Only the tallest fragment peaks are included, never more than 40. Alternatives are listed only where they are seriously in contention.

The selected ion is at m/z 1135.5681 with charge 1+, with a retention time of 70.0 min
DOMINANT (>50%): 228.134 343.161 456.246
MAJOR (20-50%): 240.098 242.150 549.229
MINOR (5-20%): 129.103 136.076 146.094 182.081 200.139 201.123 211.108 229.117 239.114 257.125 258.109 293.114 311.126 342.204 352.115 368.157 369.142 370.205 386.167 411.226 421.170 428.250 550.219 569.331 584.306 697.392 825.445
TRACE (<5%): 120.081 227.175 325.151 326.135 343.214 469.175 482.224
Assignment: NLDIIQQEY [0.99]
Modifications: none
Monoisotopic mass: 1134.5557 Da
Error: +4.5 ppm
Explained intensity: 84%
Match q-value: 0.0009
From protein: WD repeat-containing protein 75 (WDR75, Q8IWA0)
Position in protein: 371-379
Measured neutral mass: 1134.561 Da
Fragment matches: 182.081 = y1; 311.126 = y2; 228.134 = b2; 343.161 = b3; 456.246 = b4; 569.331 = b5; 697.392 = b6; 825.445 = b7; 293.114 = y2-H2O; 421.170 = y3-H2O; 549.229 = y4-H2O; 550.219 = y4-NH3; 200.139 = a2; 428.250 = a4; 201.123 = int(LD-CO); 227.175 = int(II); 229.117 = int(LD); 240.098 = int(QE-H2O); 242.150 = int(IQ); 257.125 = int(QQ); 258.109 = int(QE); 342.204 = int(LDI); 368.157 = int(QQE-H2O); 386.167 = int(QQE); 136.076 = imm Y

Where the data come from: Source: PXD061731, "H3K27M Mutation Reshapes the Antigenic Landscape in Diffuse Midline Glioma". Source organism: Homo sapiens. The study asks how the H3K27M histone mutation shapes HLA class I peptide presentation in paediatric diffuse midline glioma. Patient-derived H3K27M-mutant cell lines and isogenic lines with the mutant allele knocked out were profiled by immunopeptidomics, basal and after IFN-gamma stimulation. This subset holds the untreated BT245 parental and knockout samples, each as two acetonitrile fraction pools. The sample: strain: BT245; material: cells; genotype: H3K27M mutant (parental); health: diffuse midline glioma, H3K27-altered; treatment: untreated; medium: tumour stem medium; extract: HLA class I immunoprecipitation (W6/32). Undigested sample; no protease applied. Run on Orbitrap Exploris 480, fragmented with HCD.